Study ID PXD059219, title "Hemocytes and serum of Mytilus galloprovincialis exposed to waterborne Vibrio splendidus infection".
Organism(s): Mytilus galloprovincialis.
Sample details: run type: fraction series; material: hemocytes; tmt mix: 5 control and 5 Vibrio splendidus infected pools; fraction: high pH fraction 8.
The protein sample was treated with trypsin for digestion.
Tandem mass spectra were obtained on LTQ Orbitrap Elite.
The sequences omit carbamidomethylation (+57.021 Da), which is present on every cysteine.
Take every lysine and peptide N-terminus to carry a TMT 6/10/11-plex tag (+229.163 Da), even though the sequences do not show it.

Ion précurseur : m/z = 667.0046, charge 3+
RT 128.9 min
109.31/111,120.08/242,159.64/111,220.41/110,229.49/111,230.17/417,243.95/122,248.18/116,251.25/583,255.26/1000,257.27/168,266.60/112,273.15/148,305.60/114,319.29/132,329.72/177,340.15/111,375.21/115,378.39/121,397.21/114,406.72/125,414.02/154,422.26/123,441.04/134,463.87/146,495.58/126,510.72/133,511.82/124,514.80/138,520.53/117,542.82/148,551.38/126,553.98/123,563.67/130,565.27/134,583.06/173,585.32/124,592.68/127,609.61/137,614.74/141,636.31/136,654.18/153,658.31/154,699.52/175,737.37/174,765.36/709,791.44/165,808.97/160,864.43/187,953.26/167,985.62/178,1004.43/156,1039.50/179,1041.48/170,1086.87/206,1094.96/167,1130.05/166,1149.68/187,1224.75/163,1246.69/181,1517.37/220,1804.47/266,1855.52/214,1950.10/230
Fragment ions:
565.27: y4
791.44: y6 +LI
636.31: b3 +YNE
765.36: b4 +E
864.43: b5 +V
737.37: a4
120.08: imm. F
230.17: tag ion
Sequence: YNEEVQESLIFENR
Est. probability: 90%
Bonds covered: 5 of 13; Protein match: Actinin alpha (MGAL_10B074205, A0A8B6H3U1)